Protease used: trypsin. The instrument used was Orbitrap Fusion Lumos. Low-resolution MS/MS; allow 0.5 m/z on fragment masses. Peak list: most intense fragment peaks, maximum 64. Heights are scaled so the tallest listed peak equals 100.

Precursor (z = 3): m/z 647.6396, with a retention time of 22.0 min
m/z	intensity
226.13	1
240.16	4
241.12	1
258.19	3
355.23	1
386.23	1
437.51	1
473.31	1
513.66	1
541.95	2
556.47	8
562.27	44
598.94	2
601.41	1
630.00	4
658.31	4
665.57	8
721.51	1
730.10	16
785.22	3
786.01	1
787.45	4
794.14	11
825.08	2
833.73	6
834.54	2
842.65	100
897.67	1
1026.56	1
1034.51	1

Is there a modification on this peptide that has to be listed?
No, there is none to report.

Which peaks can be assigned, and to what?
658.31 y6
787.45 y7 +E
630.00 y11 2+
665.57 y12 2+ +A
730.10 y13 2+ +E
794.14 y14 2+ +Q
842.65 y15 2+ +P
562.27 y15 3+
258.19 b2 +EQ
355.23 b3 +P
240.16 b2-H2O

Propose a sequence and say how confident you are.
EQPQEASREVEGQSPNR (prob. 99%)

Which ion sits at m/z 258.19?
m/z 258.19 is assigned as b2, that is, the first 2 residues (EQ), charge 1+.

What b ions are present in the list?
b2 and b3.

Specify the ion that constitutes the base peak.
The peak at m/z 842.65 is y15 2+: the last 15 residues (PQEASREVEGQSPNR), charge 2+.